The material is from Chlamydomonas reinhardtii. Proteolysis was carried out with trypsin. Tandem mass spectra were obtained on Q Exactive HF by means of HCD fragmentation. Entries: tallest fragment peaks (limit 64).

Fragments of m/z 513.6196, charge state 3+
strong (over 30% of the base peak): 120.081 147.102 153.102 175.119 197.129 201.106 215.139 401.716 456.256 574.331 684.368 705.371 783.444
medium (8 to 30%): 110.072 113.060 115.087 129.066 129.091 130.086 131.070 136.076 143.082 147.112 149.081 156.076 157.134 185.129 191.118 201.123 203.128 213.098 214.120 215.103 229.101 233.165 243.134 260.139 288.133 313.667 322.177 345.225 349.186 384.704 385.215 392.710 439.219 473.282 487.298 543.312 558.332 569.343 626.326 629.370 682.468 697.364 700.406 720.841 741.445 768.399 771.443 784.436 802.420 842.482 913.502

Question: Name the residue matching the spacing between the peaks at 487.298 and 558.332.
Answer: The difference is 71.034, which corresponds to alanine (A), residue mass 71.037.

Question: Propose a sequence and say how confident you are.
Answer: LAAGGGGAAAAAAAAALQR - 99%

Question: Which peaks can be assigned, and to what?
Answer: y1 at 175.119; y5 at 558.332; a2 at 157.134; y6 at 629.370; y4 at 487.298; y7 at 700.406; b2 at 185.129; y8 at 771.443; b11 at 768.399; y9 at 842.482; b9 at 626.326; b10 at 697.364

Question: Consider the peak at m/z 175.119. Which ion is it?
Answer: m/z 175.119 is assigned as y1, that is, the last residue (R), charge 1+.